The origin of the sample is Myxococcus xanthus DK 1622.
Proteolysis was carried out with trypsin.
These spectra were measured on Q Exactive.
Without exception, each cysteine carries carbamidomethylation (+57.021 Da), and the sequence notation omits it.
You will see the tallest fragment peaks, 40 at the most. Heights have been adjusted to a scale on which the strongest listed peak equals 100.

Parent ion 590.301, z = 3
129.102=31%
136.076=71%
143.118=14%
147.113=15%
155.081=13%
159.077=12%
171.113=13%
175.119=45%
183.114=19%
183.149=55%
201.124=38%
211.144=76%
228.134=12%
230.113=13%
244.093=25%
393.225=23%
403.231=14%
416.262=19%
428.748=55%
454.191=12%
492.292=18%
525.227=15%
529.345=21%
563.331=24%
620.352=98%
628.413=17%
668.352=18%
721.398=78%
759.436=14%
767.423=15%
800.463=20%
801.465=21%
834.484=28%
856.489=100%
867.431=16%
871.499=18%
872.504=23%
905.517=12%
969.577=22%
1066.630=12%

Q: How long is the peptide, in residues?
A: 17 residues.

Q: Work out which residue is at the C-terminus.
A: Arginine, written R.

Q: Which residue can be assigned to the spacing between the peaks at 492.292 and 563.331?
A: The two peaks differ by 71.039; this matches alanine (A), residue mass 71.037.

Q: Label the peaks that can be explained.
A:
- y1 +R, 175.119
- y3 +FA, 393.225
- y4 +V, 492.292
- y5 +A, 563.331
- y6 +G, 620.352
- y7 +T, 721.398
- y8 +L, 834.484
- y9 +A, 905.517
- b4-H2O, 454.191
- b5-H2O, 525.227
- a2, 201.124
- int GAV, 228.134
- int AAS, 230.113
- imm Y, 136.076

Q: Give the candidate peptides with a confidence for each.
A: EVDQAASYALTGAVFAR, almost certain, 99%
Probably co-isolated: IPLPTLEAVAR, charge 2, m/z 590.36; its peaks: b2 211.144, y4 416.262, y7 759.436, y8 856.489, y9 969.577, y10 1066.630